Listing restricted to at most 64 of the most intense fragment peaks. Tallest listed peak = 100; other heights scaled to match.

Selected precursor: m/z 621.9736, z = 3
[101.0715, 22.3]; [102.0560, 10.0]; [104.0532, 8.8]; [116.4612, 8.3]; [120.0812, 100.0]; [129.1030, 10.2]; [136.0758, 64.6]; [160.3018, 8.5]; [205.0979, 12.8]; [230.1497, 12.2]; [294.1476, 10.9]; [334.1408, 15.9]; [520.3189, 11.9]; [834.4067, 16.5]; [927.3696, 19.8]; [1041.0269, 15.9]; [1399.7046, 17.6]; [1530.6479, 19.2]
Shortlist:
1. FGEIMQQAEFYILM[Oxidation]K	highly likely
Formula: C86H130N18O24S2 | Calculated mass: 1862.8947 Da | Bonds covered: 4 of 14 | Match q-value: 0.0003 | Source protein: Glycine reductase complex protein GrdC (grdC, S6A7X5) | Location: 91-105 | Measured neutral mass: 1862.899 Da
Peak labels: imm F at 120.0812 | imm Y at 136.0758 | imm Q at 101.0715 | b_3+ at 334.1408 | b_2+ at 205.0979 | y_2-CH4SO+ at 230.1497 | y_4+ at 520.3189 | y_2+ at 294.1476 | y_1-H2O+ at 129.1030 | imm E at 102.0560 | imm M at 104.0532

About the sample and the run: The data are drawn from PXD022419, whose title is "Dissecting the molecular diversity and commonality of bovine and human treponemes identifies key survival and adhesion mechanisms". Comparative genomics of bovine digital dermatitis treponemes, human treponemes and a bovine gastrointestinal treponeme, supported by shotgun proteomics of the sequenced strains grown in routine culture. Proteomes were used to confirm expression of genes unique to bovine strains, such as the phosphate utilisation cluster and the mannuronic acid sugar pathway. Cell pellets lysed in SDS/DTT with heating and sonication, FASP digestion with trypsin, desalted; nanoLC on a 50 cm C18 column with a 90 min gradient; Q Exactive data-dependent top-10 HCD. Conditions of this sample: organism: Treponema pedis; material: cell pellet. Digestion: trypsin. The instrument in this experiment was Q Exactive.